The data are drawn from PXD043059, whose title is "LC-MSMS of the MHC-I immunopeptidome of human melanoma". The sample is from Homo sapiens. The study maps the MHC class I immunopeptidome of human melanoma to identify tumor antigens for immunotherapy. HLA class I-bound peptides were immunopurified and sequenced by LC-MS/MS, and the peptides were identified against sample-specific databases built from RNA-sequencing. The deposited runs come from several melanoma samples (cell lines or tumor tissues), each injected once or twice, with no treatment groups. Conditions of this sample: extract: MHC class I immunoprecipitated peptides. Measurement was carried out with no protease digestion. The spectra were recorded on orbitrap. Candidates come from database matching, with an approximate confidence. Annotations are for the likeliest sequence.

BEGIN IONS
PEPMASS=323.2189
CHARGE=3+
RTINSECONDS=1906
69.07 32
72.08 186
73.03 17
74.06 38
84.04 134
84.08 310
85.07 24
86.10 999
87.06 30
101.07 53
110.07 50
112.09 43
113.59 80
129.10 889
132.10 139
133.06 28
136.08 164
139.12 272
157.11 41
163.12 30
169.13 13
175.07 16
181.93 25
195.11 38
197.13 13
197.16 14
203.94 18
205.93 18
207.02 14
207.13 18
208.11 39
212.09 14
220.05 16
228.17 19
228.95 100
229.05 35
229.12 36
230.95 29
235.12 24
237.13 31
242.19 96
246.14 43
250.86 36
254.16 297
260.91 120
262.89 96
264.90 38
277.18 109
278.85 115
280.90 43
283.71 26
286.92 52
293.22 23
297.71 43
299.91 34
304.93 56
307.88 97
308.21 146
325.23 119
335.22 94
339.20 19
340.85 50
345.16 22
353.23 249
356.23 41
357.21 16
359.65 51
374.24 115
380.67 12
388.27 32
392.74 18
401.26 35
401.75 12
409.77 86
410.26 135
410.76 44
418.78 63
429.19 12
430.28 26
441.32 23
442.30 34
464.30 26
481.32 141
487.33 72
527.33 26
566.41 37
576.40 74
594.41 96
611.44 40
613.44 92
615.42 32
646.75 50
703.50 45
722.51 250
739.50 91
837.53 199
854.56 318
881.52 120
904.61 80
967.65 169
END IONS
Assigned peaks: 132.10 y1; 246.14 y2; 374.24 y3; 487.33 y4; 615.42 y5; 308.21 y5++; 254.16 b2; 353.23 b3; 481.32 b4; 594.41 b5; 297.71 b5++; 722.51 b6; 418.78 b7++; 229.12 y2-NH3; 356.23 y3-H2O; 357.21 y3-NH3; 237.13 b2-NH3; 335.22 b3-H2O; 464.30 b4-NH3; 576.40 b5-H2O; 409.77 b7-H2O++; 410.26 b7-NH3++; 325.23 a3; 566.41 a5; 72.08 V immonium; 84.08 K-NH3 immonium; 86.10 L/I immonium; 87.06 N immonium; 112.09 R-NH3 immonium
Proposed peptides:
1. RPVKLKNL | 99%
Modifications: none; Chemical formula: C44H82N14O10; Calculated monoisotopic mass: 966.6338 Da; Intensity explained: 45%; Bond coverage: 6 of 7; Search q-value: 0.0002; Protein match: 2'-5'-oligoadenylate synthase 3 (OAS3, Q9Y6K5); Location: 594-601; Organism: Homo sapiens; Precursor neutral mass: 966.635 Da; Order taken from the database: R1-P2